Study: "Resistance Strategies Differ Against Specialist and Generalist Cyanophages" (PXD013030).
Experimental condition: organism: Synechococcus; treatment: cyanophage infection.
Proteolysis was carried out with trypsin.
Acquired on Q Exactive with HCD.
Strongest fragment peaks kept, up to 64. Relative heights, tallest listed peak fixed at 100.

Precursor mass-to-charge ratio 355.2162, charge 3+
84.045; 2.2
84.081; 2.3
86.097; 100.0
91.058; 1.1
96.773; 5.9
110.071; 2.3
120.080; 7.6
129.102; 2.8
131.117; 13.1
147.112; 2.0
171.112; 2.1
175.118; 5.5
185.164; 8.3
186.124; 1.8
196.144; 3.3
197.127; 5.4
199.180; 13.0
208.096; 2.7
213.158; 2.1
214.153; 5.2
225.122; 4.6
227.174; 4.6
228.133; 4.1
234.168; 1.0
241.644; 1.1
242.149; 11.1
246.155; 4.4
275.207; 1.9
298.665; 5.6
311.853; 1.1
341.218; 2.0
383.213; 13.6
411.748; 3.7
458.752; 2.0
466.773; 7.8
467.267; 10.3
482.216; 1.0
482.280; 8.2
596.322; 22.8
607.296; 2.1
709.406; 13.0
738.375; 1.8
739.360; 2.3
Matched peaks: y1 +R at 175.118 | y2 +A at 246.155 | y3 +H at 383.213 | y4 +V at 482.280 | y4^2 at 241.644 | y5 +N at 596.322 | y5^2 at 298.665 | y6 +L at 709.406 | y7^2 +I at 411.748 | b2 +LQ at 242.149 | y8-NH3^2 at 467.267 | b2-NH3 at 225.122 | a2 at 214.153 | internal IL-CO at 199.180 | internal IL at 227.174 | internal LN at 228.133 | internal ILN at 341.218 | Imm-Q-NH3 at 84.045 | Imm-L/I at 86.097 | Imm-H at 110.071
Sequence: LQILNVHAR
Certainty: almost certain
Alternative assignments: -
Modifications: none
Formula: C47H82N16O12
Theoretical neutral mass: 1062.6298 Da
Error: -2.9 ppm
Explained intensity: 74%
Backbone bonds with an ion: 7 of 8
Observed mass: 1062.627 Da
Order not fixed by the main ion series: L1-Q2